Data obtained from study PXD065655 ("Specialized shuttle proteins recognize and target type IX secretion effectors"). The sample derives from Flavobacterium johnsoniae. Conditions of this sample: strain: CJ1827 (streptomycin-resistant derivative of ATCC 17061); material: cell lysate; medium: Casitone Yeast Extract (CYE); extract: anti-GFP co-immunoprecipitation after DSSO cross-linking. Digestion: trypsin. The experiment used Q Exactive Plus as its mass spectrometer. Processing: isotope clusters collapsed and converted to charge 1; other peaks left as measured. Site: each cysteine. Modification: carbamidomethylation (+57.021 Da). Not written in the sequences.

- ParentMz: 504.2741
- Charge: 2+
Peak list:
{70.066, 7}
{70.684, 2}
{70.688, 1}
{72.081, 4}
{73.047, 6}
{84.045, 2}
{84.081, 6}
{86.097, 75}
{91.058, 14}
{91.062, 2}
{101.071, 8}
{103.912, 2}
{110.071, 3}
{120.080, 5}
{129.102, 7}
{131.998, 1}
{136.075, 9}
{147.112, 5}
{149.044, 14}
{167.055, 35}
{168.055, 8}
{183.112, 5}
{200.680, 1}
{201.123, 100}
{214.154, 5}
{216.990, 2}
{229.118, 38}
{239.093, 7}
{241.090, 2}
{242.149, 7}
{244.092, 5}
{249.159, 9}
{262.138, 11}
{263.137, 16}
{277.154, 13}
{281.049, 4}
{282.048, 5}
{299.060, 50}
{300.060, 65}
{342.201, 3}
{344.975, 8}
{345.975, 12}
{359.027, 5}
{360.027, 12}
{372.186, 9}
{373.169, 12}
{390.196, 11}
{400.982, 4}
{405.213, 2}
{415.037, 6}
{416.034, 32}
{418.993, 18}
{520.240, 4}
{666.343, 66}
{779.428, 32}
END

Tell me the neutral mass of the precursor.
1006.534 Da, calculated as (m/z − 1.00728) × 2.

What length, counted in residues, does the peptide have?
Its length is 8 residues.

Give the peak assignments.
147.112: y1+; 262.138: y2+; 390.196: y3+; 666.343: y5+; 779.428: y6+; 229.118: b2+; 342.201: b3+; 129.102: y1-H2O+; 372.186: y3-H2O+; 373.169: y3-NH3+; 201.123: a2+; 214.154: internal LQ-CO; 242.149: internal LQ; 244.092: internal QD; 249.159: internal IY-CO; 277.154: internal IY; 405.213: internal YLQ; 520.240: internal YLQD; 84.045: imm. Q-NH3; 84.081: imm. K-NH3; 86.097: imm. L/I; 101.071: imm. Q; 136.075: imm. Y

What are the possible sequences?
DLIYLQDK
Conf.: 0.95
Lower-ranked matches: nothing close

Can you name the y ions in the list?
y1, y2, y3, y5 and y6.

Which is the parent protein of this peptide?
Wza (wza, A5FN23), residues 24 to 31.